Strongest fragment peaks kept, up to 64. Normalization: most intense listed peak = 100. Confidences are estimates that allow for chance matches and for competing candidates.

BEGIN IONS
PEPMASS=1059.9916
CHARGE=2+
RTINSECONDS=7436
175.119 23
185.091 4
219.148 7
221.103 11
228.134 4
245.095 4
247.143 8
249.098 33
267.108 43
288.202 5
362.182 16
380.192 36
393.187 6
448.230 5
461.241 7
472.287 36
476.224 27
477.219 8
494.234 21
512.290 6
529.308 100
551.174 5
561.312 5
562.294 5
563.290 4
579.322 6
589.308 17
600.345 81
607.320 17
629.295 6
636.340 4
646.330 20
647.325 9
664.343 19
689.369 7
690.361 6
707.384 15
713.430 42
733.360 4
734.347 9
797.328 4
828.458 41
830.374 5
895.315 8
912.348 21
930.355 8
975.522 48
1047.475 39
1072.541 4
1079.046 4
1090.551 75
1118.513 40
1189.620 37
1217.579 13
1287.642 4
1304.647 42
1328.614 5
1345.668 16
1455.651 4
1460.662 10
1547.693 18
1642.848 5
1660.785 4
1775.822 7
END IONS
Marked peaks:
- y1 +R, 175.119
- y2 +I, 288.202
- y4 +PS, 472.287
- y5 +G, 529.308
- y6 +A, 600.345
- y7 +I, 713.430
- y8 +D, 828.458
- y9 +F, 975.522
- y10 +D, 1090.551
- y11 +V, 1189.620
- y12 +D, 1304.647
- y13 +C(triox), 1455.651
- b2 +EH, 267.108
- b3 +I, 380.192
- b4 +N, 494.234
- b5 +L, 607.320
- b6 +G, 664.343
- b8 +C(triox)D, 930.355
- y10-H2O, 1072.541
- b2-H2O, 249.098
- b3-H2O, 362.182
- b4-H2O, 476.224
- b5-H2O, 589.308
- b6-H2O, 646.330
- b7-H2O, 797.328
- b8-H2O, 912.348
- a5, 579.322
- PS internal, 185.091
- IN internal, 228.134
Candidates:
1) EHINLGC(triox)DVDFDIAGPSIR (0.90)
Precursor error: -0.1 ppm
Intensity explained: 73%
Source protein: Non-selective voltage-gated ion channel VDAC1 (Vdac1, Q60932)
Position in protein: 134-152
Precursor neutral mass: 2117.969 Da

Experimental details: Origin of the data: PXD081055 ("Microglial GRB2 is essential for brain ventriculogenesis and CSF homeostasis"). The material is from Mus musculus. Recorded for this sample: material: whole brain; genotype: microglia-specific Grb2 knockout (Cx3cr1-Cre Grb2 fl/fl); health: hydrocephalus. The digesting enzyme was trypsin. The spectra come from Q Exactive Plus, and fragmentation was by HCD.